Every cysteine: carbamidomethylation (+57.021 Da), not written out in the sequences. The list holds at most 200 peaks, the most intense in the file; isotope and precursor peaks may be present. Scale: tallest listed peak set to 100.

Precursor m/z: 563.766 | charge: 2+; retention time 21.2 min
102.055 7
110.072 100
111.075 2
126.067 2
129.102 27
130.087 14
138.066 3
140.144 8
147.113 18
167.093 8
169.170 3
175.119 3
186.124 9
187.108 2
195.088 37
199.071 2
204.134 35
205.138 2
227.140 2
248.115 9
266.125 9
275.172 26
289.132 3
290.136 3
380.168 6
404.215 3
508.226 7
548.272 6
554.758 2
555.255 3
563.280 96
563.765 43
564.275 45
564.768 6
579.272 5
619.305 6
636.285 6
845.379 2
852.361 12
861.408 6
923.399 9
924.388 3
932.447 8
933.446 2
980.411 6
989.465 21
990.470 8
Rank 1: HGANQAGSEAGK, probability 99%
Explained intensity: 71% | Backbone bonds with an ion: 11 of 11 | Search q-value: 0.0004 | Specificity: one end was not made by the enzyme | Residues whose order the peaks leave open: none
Ions assigned:
110.072  imm(H)
563.765  p^2
195.088  b2
204.134  y2
129.102  y1-18
275.172  y3
989.465  y11
147.113  y1
130.087  y1-17
852.361  b9
186.124  y2-18
266.125  b3
248.115  b3-18
923.399  b10
167.093  a2
932.447  y10
990.470  y11 isotope
508.226  b5
102.055  imm(E)
861.408  y9
619.305  y7
548.272  y6
980.411  b11
636.285  b7
380.168  b4
404.215  y4
555.255  p-17^2
554.758  p-18^2
111.075  imm(H) isotope
933.446  y10 isotope
205.138  y2 isotope
187.108  y2-17

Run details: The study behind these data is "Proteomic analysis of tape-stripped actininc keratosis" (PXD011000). The sample derives from Homo sapiens. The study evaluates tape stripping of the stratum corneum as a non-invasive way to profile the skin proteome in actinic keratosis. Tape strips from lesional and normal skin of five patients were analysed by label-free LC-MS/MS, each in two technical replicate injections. Conditions of this sample: material: skin stratum corneum (tape strip); clinical group: actinic keratosis lesion. The peptides come from proteins digested with trypsin. Acquisition details: instrument Q Exactive, fragmentation HCD.